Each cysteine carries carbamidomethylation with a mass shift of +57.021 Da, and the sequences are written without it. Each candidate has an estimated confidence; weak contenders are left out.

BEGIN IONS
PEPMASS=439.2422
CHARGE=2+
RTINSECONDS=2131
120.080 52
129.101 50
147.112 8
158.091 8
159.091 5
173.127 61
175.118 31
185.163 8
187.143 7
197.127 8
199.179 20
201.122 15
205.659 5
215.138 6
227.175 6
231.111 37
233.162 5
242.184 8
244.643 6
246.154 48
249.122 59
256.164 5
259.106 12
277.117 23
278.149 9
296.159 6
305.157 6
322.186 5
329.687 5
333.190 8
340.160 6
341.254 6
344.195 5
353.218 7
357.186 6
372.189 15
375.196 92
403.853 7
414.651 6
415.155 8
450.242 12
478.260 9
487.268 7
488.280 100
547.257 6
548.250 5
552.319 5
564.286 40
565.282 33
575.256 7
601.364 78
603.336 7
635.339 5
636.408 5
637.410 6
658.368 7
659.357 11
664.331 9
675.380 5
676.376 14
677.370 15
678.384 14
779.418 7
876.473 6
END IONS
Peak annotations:
175.118 y1 +R
246.154 y2 +A
375.196 y3 +E
488.280 y4 +I
244.643 y4 2+
601.364 y5 +L
277.117 b2 +EF
158.091 y1-NH3
357.186 y3-H2O
259.106 b2-H2O
372.189 b3-H2O
249.122 a2
199.179 internal LI-CO
227.175 internal LI
120.080 imm(F)
Match: EFLIEAR
ID confidence: 99%
PTMs: none | Monoisotopic mass: 876.4705 Da | Cleavages seen: 5 of 6 | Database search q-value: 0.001 | Species: Caenorhabditis elegans | Observed mass: 876.470 Da

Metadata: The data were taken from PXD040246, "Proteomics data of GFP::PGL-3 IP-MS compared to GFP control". This one is from Caenorhabditis elegans. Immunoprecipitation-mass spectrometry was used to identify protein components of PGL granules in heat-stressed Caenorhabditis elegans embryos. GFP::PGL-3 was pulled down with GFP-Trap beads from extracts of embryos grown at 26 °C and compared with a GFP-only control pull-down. The sample was digested using trypsin. Acquisition details: instrument Orbitrap Exploris 480, fragmentation HCD.